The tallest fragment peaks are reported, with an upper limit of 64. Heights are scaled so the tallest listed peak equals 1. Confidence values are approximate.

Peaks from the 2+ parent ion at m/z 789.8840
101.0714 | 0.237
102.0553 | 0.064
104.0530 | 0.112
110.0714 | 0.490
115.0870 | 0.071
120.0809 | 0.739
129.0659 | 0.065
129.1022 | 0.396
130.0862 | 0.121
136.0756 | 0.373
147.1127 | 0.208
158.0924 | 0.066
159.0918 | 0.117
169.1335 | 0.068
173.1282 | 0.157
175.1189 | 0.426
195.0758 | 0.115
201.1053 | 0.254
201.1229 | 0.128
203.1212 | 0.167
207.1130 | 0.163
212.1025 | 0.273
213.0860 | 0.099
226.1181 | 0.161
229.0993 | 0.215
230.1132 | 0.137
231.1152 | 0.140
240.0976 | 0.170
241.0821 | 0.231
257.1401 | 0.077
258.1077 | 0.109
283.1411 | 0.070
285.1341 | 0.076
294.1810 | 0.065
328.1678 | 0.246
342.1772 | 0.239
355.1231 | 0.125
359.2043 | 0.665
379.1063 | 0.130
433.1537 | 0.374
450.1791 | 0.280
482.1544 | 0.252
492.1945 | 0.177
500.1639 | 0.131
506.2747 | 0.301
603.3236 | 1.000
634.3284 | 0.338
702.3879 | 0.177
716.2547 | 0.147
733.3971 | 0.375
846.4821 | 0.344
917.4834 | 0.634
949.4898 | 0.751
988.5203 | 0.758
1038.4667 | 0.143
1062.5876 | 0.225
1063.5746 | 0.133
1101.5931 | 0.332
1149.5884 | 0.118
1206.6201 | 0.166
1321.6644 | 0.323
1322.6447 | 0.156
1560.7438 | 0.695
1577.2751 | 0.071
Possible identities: {"QEDGSLCLVQFPSR": 0.99}
Mods: none
Matched intensity: 40%
Bonds covered: 11 of 13
From protein: Signal recognition particle 19 kDa protein (SRP19, P09132)
Position in protein: 88-101
Species: Homo sapiens
Neutral mass: 1577.753 Da
Peaks accounted for:
175.1189,y1
359.2043,y3
506.2747,y4
634.3284,y5
733.3971,y6
846.4821,y7
949.4898,y8
1062.5876,y9
1149.5884,y10
1206.6201,y11
1321.6644,y12
258.1077,b2
158.0924,y1-NH3
342.1772,y3-NH3
240.0976,b2-H2O
241.0821,b2-NH3
355.1231,b3-H2O
500.1639,b5-NH3
716.2547,b7-NH3
101.0714,a1
230.1132,a2
102.0553,imm E
120.0809,imm F

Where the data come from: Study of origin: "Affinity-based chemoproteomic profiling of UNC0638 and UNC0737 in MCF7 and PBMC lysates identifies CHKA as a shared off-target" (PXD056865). Sample origin: Homo sapiens. Affinity-based chemoproteomics was used to find protein targets of the G9a/GLP inhibitor UNC0638 and its inactive control UNC0737. A biotinylated UNC0638 analogue on streptavidin beads enriched binders from MCF7 or PBMC lysates pre-incubated with DMSO, UNC0638 or UNC0737 as competitors. Sample conditions: strain: MCF7; material: whole cell lysate; extract: affinity pull-down on immobilised UNC0965 (biotinylated UNC0638). Digestion: trypsin. Acquisition was done on Q Exactive. Fragment peaks have been charge-reduced to 1+ wherever their charge could be determined.